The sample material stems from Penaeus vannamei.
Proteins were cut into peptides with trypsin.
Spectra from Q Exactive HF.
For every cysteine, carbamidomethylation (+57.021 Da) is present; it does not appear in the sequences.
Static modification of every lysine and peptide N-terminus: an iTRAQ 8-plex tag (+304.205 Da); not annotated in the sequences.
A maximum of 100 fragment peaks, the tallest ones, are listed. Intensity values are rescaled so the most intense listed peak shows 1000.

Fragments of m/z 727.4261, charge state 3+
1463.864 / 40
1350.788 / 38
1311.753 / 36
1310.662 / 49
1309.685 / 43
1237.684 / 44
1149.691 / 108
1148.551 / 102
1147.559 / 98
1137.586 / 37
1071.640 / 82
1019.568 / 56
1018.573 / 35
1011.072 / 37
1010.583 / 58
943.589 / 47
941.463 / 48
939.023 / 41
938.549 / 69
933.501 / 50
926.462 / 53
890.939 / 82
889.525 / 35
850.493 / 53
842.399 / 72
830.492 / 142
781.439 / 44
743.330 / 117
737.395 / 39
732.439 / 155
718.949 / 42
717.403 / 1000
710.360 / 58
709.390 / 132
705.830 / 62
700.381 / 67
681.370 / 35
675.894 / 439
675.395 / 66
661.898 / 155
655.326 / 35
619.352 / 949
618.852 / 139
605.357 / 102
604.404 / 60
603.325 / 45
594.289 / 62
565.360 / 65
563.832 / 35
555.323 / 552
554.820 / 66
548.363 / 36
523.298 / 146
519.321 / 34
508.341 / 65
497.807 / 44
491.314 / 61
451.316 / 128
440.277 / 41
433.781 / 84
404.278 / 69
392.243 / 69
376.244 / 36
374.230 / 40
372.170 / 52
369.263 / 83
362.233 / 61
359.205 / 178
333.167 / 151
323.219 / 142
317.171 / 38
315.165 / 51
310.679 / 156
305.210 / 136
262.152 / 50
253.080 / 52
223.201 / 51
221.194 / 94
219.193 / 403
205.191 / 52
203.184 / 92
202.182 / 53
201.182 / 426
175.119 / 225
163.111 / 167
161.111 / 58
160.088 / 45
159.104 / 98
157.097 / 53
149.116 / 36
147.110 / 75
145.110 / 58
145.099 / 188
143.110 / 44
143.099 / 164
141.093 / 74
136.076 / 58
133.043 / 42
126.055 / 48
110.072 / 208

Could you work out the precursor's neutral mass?
A neutral mass of 2179.256 Da follows from (m/z − 1.00728) × 3.

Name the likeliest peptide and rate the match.
KEGADQIIPPPGPPR
Estimated probability: 0.99
Next best: none

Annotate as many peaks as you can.
y1 175.119; y5++ 262.152; tag ion 305.210; y6++ 310.679; y7++ 359.205; b1++ 369.263; b2++ 433.781; b4++ 497.807; y5 523.298; b5++ 555.323; y6-NH3 603.325; b6++ 619.352; b7++ 675.894; y7-NH3 700.381; y7 717.403; b8++ 732.439; y8 830.492; y10 1071.640; b6 1237.684; b7 1350.788; b8 1463.864

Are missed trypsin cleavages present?
Yes; the enzyme missed 1, after K1.

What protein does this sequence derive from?
alpha-1,2-Mannosidase (C7M84_015254, A0A3R7MPC3), residues 78 to 92.

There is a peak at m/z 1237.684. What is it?
m/z 1237.684 corresponds to b6, i.e. the first 6 residues (KEGADQ), charge 1+.